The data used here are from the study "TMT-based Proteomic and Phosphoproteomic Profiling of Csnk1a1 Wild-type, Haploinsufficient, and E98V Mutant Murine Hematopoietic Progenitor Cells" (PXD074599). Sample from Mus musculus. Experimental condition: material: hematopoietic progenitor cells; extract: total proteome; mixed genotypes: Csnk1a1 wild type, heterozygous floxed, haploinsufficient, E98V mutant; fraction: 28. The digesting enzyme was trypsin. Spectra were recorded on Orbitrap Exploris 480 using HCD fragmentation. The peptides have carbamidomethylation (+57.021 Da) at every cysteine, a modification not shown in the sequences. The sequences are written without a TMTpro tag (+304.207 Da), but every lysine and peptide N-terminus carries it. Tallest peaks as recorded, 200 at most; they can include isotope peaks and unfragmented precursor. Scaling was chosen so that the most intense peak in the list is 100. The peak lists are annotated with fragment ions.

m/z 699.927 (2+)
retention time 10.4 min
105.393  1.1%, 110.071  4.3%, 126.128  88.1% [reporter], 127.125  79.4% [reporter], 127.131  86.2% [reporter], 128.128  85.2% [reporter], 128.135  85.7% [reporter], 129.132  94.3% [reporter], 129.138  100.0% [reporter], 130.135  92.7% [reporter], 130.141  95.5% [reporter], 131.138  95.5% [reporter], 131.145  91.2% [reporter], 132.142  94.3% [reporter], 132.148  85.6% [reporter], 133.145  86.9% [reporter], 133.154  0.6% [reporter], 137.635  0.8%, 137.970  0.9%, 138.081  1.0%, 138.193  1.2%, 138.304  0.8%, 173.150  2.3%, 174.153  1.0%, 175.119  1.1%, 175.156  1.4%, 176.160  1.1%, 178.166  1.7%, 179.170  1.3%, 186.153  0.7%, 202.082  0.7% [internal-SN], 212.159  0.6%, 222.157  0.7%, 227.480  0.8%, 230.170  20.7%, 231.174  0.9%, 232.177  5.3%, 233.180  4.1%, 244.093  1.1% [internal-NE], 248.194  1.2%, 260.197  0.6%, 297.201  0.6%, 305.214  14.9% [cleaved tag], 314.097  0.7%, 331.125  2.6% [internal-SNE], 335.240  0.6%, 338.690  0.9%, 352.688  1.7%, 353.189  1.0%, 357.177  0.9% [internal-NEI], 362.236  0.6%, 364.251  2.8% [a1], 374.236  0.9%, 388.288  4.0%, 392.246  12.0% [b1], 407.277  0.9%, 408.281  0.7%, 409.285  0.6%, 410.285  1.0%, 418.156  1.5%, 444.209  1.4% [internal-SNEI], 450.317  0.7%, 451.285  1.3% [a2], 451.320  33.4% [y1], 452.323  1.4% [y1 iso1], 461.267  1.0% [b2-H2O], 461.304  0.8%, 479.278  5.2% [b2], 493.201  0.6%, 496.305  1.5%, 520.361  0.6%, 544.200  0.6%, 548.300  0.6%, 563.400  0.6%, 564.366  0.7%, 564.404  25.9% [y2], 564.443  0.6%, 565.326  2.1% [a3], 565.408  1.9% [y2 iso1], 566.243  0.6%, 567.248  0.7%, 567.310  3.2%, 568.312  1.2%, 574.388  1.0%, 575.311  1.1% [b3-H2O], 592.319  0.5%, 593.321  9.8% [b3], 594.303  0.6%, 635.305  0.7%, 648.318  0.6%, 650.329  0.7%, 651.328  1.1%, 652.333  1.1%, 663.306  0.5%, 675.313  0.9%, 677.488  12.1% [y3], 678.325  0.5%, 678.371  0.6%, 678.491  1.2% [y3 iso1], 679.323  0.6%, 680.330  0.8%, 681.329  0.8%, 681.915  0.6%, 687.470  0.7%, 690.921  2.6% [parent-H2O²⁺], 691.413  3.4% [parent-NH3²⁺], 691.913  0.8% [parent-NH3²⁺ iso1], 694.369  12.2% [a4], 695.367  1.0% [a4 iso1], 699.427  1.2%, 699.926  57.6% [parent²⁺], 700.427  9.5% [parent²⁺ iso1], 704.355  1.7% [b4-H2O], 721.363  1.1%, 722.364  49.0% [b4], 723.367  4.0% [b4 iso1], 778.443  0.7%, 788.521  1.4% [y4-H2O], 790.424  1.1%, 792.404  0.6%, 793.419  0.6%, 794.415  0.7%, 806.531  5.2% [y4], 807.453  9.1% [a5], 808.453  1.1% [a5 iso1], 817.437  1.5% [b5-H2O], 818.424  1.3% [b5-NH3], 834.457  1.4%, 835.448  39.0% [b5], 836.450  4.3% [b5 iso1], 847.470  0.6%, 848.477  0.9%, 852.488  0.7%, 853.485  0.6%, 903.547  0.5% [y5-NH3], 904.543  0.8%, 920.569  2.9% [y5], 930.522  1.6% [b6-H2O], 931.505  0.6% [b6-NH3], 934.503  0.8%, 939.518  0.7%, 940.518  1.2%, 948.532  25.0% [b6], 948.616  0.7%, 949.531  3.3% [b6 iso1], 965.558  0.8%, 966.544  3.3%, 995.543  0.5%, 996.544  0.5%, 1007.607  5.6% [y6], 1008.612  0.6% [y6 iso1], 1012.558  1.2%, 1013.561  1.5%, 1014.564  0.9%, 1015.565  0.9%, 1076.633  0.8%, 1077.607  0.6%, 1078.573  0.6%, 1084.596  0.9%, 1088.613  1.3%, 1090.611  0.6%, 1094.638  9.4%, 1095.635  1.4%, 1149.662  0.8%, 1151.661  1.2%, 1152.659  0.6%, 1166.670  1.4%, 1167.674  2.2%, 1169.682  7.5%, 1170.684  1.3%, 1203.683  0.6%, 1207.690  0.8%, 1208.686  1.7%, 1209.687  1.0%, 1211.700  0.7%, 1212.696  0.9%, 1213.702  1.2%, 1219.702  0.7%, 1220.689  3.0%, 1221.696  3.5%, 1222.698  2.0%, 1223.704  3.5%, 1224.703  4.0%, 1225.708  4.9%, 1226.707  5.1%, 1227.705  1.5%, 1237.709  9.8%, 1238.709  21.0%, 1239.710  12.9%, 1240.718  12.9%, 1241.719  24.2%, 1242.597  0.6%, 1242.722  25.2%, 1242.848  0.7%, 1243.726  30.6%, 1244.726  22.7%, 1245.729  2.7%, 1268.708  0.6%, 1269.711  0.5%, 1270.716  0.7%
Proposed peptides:
1) SSNEILK (confidence 99%)
Formula: C49[13C]14H109N11[15N]4O19
Calculated monoisotopic mass: 1397.8375 Da
Backbone bonds with an ion: 6 of 6
From protein: tRNA (guanine(27)-N(2))-dimethyltransferase (Trmt1l, A2RSY6)
Organism: Mus musculus
Neutral mass: 1397.839 Da
Residues whose order the peaks leave open: none